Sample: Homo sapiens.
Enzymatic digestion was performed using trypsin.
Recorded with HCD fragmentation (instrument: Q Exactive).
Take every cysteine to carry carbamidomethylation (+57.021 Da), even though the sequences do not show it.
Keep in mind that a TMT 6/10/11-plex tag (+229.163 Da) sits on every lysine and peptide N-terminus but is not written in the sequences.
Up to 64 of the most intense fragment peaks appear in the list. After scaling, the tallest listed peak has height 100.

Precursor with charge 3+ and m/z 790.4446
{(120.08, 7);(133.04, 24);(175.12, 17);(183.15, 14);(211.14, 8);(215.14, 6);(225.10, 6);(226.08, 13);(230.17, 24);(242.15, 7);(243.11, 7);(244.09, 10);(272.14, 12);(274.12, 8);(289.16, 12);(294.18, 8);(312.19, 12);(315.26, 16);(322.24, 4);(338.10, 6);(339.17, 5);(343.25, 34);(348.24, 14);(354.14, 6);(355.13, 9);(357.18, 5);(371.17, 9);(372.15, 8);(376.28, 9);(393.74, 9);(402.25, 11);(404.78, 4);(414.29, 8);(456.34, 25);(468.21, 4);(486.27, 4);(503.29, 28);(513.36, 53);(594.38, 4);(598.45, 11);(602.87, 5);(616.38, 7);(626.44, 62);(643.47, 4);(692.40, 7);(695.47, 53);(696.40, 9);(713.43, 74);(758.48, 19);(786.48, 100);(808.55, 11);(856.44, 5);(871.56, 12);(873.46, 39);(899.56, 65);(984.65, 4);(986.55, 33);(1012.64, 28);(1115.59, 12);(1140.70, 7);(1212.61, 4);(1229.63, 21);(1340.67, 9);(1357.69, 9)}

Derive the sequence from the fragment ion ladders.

For the precursor at m/z 790.4446 in charge state 3+, the neutral mass is 2368.312 Da.

We read the y series from the C-terminus, starting from water plus a proton (19.018):
y1 175.12: +156.10 = R
y2 289.16: +114.04 = N
y3 402.25: +113.09 = L/I
y4 503.29: +101.04 = T
y5 616.38: +113.09 = L/I
y6 713.43: +97.05 = P
y7 873.46: +160.03 = C(+57.02)
y8 986.55: +113.09 = L/I
y9 1115.59: +129.04 = E
y10 1229.63: +114.04 = N
y11 1357.69: +128.06 = Q
Step from the last y ion to MH+: 1011.63 = a gap of unknown composition

Starting from a proton (1.007), the b series reads from the N-terminus:
b1 343.25: +342.24 = L/I with the terminal +229.16
b2 456.34: +113.09 = L/I
b3 513.36: +57.02 = G
b4 626.44: +113.08 = L/I
b5 786.48: +160.04 = C(+57.02)
b6 899.56: +113.08 = L/I
b7 1012.64: +113.08 = L/I
b8 1140.70: +128.06 = Q

Match: ILGLCLLQNELCPITLNR, calculated mass 2368.317 Da. The masses do not tell L from I, so that choice is not read from the ladders.

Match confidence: 99%
Fragment annotation:
ion	m/z
y1	175.12
y2	289.16
y3	402.25
y4	503.29
y5	616.38
y6	713.43
y7	873.46
y8	986.55
y9	1115.59
y10	1229.63
y11	1357.69
b1	343.25
b2	456.34
b3	513.36
b4	626.44
b5	786.48
b6	899.56
b7	1012.64
b8	1140.70
y2-NH3	272.14
y4-NH3	486.27
y6-NH3	696.40
y7-NH3	856.44
y10-NH3	1212.61
y11-NH3	1340.67
a1	315.26
a4	598.45
a5	758.48
a6	871.56
a7	984.65
internal PI-CO	183.15
internal PI	211.14
internal IT	215.14
internal NE-H2O	226.08
internal LQ	242.15
internal QN	243.11
internal NE	244.09
internal LC	274.12
internal PIT-H2O	294.18
internal PIT	312.19
internal NEL-H2O	339.17
internal QNE-H2O	354.14
internal NEL	357.18
internal LCP	371.17
internal QNE	372.15
imm. C(cam)	133.04
tag ion	230.17